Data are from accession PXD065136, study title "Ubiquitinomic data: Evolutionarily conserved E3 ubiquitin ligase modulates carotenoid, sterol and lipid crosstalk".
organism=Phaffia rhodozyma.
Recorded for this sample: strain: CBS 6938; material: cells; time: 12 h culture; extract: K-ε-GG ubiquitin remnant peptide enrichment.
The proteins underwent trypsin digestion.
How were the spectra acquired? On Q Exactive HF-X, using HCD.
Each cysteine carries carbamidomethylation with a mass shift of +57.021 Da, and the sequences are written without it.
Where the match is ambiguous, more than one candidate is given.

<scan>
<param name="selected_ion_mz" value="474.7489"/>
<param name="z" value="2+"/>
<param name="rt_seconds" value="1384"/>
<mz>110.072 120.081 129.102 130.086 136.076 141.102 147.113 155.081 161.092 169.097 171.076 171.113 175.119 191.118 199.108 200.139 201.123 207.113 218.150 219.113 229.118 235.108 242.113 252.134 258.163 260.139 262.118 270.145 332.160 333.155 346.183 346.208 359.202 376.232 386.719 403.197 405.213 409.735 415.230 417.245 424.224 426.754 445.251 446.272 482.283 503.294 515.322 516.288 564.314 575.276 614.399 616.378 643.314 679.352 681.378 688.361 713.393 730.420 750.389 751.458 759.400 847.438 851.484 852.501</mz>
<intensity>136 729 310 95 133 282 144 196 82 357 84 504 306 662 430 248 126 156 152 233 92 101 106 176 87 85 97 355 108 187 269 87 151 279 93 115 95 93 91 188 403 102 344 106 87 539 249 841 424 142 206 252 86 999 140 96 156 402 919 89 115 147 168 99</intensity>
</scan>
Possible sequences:
1. TPAYAVGNR [confident, 99%]
Modifications: none | Precursor error: +0.8 ppm | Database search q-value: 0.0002 | Source protein: Transcription elongation factor SPT5 (A0A0F7SS46) | Location: 874-882 | Measured neutral mass: 947.483 Da | Residues whose order the peaks leave open: G7-N8
Ions assigned:
- 136.076: immonium Y
- 171.113: a2
- 175.119: y1
- 199.108: b2
- 252.134: b3-H2O
- 270.145: b3
- 332.160: int PAY
- 346.183: y3
- 403.197: int PAYA
- 405.213: int AYAV
- 424.224: y8++
- 445.251: y4
- 516.288: y5
- 679.352: y6
- 750.389: y7
- 847.438: y8